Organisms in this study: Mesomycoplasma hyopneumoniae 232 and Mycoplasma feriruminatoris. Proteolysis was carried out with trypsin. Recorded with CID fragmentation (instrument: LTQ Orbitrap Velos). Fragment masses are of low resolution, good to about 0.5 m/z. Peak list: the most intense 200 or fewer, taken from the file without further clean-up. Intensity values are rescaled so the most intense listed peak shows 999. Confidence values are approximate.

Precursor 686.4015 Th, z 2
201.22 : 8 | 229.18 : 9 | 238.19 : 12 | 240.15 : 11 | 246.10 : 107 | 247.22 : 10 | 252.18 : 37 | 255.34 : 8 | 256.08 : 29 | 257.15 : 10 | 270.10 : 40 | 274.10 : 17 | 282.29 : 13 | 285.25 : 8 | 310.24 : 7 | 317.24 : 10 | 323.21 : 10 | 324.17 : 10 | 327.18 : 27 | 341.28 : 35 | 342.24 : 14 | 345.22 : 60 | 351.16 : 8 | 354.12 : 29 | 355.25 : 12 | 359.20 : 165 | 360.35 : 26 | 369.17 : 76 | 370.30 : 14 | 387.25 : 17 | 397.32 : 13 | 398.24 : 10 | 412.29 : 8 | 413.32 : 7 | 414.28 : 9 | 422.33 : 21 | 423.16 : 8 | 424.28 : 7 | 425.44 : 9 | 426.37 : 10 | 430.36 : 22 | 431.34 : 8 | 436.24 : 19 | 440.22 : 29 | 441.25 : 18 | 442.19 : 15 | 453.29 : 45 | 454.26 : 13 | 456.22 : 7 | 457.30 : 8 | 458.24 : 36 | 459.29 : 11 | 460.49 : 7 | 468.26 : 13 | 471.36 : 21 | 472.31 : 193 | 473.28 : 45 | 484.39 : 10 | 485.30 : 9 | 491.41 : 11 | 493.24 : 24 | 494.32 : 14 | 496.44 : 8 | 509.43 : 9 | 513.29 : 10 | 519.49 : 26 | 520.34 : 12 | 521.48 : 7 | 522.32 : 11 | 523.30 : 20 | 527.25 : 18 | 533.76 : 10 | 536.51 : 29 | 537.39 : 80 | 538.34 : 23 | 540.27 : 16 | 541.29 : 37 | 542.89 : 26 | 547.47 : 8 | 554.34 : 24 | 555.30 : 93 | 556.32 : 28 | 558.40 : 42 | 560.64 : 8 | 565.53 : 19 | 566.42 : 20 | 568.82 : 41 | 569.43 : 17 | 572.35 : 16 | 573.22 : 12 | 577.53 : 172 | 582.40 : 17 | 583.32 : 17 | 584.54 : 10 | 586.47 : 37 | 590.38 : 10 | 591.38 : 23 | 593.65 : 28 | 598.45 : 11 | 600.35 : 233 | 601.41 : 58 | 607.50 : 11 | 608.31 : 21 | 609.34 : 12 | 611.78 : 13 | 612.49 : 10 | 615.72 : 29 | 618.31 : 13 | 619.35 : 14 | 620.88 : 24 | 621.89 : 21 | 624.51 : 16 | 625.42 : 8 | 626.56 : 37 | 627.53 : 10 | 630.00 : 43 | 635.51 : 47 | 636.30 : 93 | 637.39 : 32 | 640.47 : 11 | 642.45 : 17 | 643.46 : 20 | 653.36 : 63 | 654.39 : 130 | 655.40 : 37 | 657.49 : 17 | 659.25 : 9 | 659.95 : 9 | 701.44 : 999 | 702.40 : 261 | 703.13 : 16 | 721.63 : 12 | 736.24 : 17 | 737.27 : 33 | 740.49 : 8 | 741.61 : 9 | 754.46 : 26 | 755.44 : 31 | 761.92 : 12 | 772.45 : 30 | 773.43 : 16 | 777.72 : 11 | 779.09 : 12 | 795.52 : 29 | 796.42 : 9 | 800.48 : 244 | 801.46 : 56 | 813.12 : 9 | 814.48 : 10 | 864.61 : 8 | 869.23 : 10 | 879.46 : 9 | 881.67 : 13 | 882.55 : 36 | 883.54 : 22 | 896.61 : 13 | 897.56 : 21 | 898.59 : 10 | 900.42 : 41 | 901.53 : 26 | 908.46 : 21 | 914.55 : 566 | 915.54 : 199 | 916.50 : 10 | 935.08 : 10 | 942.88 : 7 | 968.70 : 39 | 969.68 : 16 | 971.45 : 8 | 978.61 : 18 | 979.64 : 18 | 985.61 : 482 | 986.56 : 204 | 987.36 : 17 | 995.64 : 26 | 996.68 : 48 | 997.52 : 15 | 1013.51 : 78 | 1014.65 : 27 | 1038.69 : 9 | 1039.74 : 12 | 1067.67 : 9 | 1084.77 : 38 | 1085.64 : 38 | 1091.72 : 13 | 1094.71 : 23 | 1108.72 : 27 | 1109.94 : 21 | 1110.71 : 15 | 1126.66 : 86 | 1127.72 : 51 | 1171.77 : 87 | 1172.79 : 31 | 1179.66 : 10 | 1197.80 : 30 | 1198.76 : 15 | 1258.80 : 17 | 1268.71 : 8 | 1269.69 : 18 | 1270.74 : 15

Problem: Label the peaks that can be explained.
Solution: 246.10 = y2, 359.20 = y3, 472.31 = y4, 600.35 = y5, 701.44 = y6, 800.48 = y7, 914.55 = y8, 985.61 = y9, 1171.77 = y11, 458.24 = b5, 772.45 = b8, 900.42 = b9, 1013.51 = b10, 1126.66 = b11, 1197.80 = b12, 341.28 = y3-18, 897.56 = y8-17, 577.53 = y11-18^2+, 270.10 = b3-18, 369.17 = b4-18, 440.22 = b5-18, 554.34 = b6-18, 555.30 = b6-17, 653.36 = b7-18, 654.39 = b7-17, 754.46 = b8-18, 755.44 = b8-17, 360.35 = y3 iso1, 370.30 = b4-18 iso1, 459.29 = b5 iso1, 473.28 = y4 iso1, 556.32 = b6-17 iso1, 601.41 = y5 iso1, 655.40 = b7-17 iso1, 702.40 = y6 iso1, 773.43 = b8 iso1, 801.46 = y7 iso1, 898.59 = y8-17 iso1, 901.53 = b9 iso1, 915.54 = y8 iso1, 986.56 = y9 iso1, 1014.65 = b10 iso1, 1127.72 = b11 iso1, 1172.79 = y11 iso1, 1198.76 = b12 iso1

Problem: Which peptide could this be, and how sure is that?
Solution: ISSVANVTQILAR (0.99)

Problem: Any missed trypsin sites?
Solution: None present.

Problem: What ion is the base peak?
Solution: m/z 701.44 is due to y6, that is, the last 6 residues (TQILAR), charge 1+.